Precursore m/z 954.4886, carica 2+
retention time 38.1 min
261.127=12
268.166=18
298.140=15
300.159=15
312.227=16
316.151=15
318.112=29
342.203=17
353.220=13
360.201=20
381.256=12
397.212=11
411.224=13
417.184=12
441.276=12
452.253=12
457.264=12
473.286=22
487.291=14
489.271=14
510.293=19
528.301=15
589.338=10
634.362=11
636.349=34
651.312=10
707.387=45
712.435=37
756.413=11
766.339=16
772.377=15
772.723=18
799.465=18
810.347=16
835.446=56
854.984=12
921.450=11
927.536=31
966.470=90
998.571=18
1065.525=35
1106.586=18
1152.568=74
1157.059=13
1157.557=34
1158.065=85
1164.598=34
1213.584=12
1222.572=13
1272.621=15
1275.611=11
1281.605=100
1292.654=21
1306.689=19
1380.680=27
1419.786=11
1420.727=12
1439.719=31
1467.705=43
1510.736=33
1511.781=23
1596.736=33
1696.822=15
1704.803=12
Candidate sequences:
  VLVESVEWMQAYLNAR (prob. 0.99)
Mods: none | Chemical formula: C86H134N22O25S | Calculated monoisotopic mass: 1906.9611 Da | Share of listed intensity explained: 45% | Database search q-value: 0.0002 | Protein: Uncharacterized protein (MXAN_2454, Q1D9J9) | Observed mass: 1906.963 Da | Termini: one end was not made by the enzyme | Residues the ladder does not order: V1-V3, N14-R16
Annotation:
m/z 1281.61: y10
m/z 966.47: y8
m/z 1152.57: y9
m/z 835.45: y7
m/z 707.39: y6
m/z 1467.71: y12
m/z 636.35: y5
m/z 1596.74: y13
m/z 1380.68: y11
m/z 473.29: y4
m/z 360.20: y3
m/z 510.29: b5-H2O
m/z 342.20: internal LVE
m/z 312.23: b3
m/z 1272.62: b11
m/z 298.14: internal VES-H2O
m/z 316.15: internal VES
m/z 528.30: b5
m/z 441.28: b4
m/z 756.41: b7

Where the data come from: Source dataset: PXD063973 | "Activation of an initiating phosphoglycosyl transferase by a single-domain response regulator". Sample: Myxococcus xanthus DK 1622. Experimental condition: strain: DK1622 background; material: cells. Proteolysis was carried out with trypsin. Spectra were recorded on Orbitrap Exploris 480 using HCD fragmentation.